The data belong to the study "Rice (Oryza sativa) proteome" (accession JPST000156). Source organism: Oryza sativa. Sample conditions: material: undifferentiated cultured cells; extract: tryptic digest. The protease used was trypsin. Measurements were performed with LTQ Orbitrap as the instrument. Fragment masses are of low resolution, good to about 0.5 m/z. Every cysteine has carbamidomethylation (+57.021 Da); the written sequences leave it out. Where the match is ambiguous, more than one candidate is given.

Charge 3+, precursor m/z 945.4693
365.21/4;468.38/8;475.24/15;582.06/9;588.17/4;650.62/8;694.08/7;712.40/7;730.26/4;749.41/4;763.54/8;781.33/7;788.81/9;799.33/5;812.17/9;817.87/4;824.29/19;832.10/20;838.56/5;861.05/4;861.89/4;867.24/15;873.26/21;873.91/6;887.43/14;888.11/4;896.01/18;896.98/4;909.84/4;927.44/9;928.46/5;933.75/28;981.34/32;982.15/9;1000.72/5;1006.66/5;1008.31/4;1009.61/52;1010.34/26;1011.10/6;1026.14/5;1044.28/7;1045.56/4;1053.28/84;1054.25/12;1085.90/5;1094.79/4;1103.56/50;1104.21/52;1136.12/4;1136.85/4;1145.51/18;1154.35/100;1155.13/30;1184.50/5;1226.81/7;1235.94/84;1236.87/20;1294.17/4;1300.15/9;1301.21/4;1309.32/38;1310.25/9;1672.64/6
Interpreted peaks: y4 (468.38) | y7 (838.56) | y10^2+ (582.06) | y11^2+ (650.62) | y13^2+ (788.81) | y14^2+ (832.10) | y15^2+ (896.01) | y17^2+ (981.34) | y18^2+ (1009.61) | y19^2+ (1053.28) | y20^2+ (1103.56) | y21^2+ (1154.35) | y22^2+ (1235.94) | y22^3+ (824.29) | y23^2+ (1309.32) | y23^3+ (873.26) | b3 (365.21) | b6 (730.26) | b15 (1672.64) | y18-H2O^2+ (1000.72) | y22-H2O^2+ (1226.81) | y23-H2O^3+ (867.24) | b6-H2O (712.40) | b7-H2O (799.33) | b17-NH3^2+ (933.75)
Candidates, best first:
* GCFYTTSGGLQSFEHPLNELKPVPR [0.99]
Modifications: only the fixed ones; Calculated monoisotopic mass: 2833.3857 Da; Intensity explained: 64%; Bonds covered: 14 of 24; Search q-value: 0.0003; Precursor neutral mass: 2833.386 Da; Order not fixed by the main ion series: G1-C2, G9-L10, F13-E14, P16-N18, E19-K21, P22-R25